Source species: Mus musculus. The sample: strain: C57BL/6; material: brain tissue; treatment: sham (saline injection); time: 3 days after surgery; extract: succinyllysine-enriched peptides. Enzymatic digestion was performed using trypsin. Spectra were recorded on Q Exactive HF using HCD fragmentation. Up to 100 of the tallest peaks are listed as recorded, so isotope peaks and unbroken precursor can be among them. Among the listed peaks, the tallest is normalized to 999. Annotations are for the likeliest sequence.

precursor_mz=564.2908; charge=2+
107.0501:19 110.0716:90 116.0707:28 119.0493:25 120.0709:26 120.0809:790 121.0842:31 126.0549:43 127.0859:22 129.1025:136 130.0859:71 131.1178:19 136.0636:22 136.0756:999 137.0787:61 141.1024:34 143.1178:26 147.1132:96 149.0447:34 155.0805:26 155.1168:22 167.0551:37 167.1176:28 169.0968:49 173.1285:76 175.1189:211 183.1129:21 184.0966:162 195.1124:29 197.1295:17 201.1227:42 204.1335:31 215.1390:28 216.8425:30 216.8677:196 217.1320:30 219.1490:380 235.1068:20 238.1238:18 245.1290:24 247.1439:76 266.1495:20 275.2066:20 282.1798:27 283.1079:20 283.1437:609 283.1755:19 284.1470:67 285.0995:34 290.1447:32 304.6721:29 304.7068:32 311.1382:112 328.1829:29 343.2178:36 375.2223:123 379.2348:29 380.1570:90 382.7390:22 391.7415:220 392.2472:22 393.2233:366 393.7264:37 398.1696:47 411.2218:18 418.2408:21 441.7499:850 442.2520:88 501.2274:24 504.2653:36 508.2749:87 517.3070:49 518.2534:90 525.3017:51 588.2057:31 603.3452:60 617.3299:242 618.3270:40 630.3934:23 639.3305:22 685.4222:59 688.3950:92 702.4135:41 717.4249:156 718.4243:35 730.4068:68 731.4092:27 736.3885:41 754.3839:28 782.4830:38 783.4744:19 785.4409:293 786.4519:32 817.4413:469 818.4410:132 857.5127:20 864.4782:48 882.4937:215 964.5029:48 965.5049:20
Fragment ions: immonium F (120.08); immonium F 13C (121.08); immonium Y (136.08); immonium Y 13C (137.08); int. SI-CO (173.13); y1 (175.12); int. SI-H2O (183.11); int. SI (201.12); int. FS (235.11); a2 (283.14); a2 13C (284.15); y2 (290.14); b2 (311.14); int. VK[+100.0160] (328.18); b3-H2O (380.16); b3 (398.17); y3-NH3 (501.23); y3 (518.25); y4 (617.33); y5 (730.41); y5 13C (731.41); y6 (817.44); y6 13C (818.44); y7 (964.50); y7 13C (965.50)
Proposed peptides: {"YFSIVK[+100.0160]DR": "90%"}
Elemental formula: C52H78N12O16
Calculated monoisotopic mass: 1126.5659 Da
Bonds covered: 7 of 7
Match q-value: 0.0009
Protein match: Isoleucine--tRNA ligase, mitochondrial (Iars2, Q8BIJ6)
Protein's organism: Mus musculus
Order not fixed by the main ion series: none